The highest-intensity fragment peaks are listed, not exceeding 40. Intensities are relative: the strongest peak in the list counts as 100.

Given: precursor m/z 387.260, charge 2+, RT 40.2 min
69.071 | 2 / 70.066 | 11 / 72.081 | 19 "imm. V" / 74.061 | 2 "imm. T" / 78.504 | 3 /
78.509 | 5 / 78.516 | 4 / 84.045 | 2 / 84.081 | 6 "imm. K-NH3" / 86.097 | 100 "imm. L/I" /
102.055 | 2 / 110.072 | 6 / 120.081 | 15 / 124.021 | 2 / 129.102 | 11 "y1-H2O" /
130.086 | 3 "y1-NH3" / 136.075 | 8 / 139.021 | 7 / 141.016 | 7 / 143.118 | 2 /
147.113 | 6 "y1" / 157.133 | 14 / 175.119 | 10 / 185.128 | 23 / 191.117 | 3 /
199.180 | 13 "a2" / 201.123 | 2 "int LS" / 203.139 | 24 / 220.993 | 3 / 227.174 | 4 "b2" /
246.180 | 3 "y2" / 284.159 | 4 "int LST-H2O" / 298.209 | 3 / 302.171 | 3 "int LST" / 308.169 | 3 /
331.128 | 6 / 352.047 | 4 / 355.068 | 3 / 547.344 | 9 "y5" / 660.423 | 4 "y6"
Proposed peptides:
#1 ILSTLVK	80%
#2 IISTIVK	15%

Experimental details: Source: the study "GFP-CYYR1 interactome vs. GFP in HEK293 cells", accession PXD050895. The sample was taken from Homo sapiens. The study asks which proteins interact with the previously uncharacterised protein CYYR1. HEK293 cells were transfected with GFP-CYYR1 or GFP alone, and lysates were purified on GFP-Trap resin and compared by label-free quantitative proteomics, with five biological replicates per condition. Proteolysis: trypsin. Instrument used: Q Exactive HF-X. Fragmentation used: HCD.